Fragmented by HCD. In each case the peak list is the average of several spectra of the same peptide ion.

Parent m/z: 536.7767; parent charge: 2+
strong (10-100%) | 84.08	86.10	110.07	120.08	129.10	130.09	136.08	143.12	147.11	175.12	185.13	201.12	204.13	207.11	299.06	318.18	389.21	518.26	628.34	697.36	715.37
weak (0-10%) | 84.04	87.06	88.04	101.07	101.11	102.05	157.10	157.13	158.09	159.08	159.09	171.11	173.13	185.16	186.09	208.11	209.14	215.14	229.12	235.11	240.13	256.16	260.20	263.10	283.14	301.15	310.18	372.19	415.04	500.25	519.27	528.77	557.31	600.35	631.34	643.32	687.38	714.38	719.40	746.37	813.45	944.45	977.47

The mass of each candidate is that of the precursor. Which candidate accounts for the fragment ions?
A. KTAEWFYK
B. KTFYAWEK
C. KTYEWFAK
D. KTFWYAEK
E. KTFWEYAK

Answer: A
Count of matched b and y ions: 4 for A, 2 for B, 2 for C, 2 for D and 2 for E.

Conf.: 99%
Fragment ions:
m/z 120.08: imm. F
m/z 129.10: y1-H2O
m/z 84.08: imm. K-NH3
m/z 147.11: y1
m/z 136.08: imm. Y
m/z 130.09: y1-NH3
m/z 207.11: b4-NH3++
m/z 746.37: b6-NH3
m/z 102.05: imm. E
m/z 84.04: imm. E-H2O
m/z 643.32: y4
m/z 310.18: y2
m/z 944.45: y7
m/z 101.11: a1
m/z 159.09: imm. W